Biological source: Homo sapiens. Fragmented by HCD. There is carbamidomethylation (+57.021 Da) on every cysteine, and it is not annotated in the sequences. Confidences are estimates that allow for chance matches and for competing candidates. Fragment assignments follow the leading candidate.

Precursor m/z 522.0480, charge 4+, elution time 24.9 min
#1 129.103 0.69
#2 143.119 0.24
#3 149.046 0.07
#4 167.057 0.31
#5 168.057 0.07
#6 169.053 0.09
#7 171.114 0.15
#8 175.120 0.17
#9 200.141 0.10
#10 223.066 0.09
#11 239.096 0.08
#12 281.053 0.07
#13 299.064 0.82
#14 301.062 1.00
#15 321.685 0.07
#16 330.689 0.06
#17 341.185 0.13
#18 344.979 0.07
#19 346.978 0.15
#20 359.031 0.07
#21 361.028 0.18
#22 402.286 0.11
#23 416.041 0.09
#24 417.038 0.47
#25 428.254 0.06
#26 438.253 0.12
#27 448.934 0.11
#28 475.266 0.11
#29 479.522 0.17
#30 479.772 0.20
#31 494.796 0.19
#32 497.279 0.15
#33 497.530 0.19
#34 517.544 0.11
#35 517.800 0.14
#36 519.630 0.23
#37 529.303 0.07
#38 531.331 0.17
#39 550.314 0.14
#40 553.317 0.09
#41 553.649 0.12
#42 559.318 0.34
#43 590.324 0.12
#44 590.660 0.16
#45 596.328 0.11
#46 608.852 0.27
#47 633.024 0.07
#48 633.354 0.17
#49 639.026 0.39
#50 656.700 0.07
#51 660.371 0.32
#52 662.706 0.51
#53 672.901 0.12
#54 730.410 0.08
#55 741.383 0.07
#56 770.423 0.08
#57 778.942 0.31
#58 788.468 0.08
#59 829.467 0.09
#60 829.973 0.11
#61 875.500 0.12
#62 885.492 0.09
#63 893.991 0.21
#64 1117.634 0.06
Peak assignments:
y1+	175.120
y3+	402.286
y4+	531.331
y5+	660.371
y5++	330.689
y6+	788.468
y7+	875.500
y7++	438.253
y8++	494.796
y9+	1117.634
y9++	559.318
y10++	608.852
y11++	672.901
y11+++	448.934
y12++	730.410
y13++	778.942
y13+++	519.630
y14++	829.467
y14+++	553.317
y15++	893.991
y15+++	596.328
y16+++	639.026
y16++++	479.522
y17+++	662.706
y17++++	497.279
b2+	171.114
b4+	428.254
b5+	529.303
b7+	741.383
y5-H2O++	321.685
y9-H2O++	550.314
y13-NH3++	770.423
a2+	143.119
prec-H2O++++	517.544
int(AK)	200.141
int(PDK)	341.185
y16++++ iso1	479.772
y17++++ iso1	497.530
prec-H2O++++ iso1	517.800
y14+++ iso1	553.649
y14++ iso1	829.973
Proposed peptide: VAKETPDKVELSKEEVKR
How sure: 0.99
Alternative assignments: nothing close
Share of listed intensity explained: 56%
Backbone bonds with an ion: 16 of 17
Taxon: Homo sapiens
Residues whose order the peaks leave open: V16-K17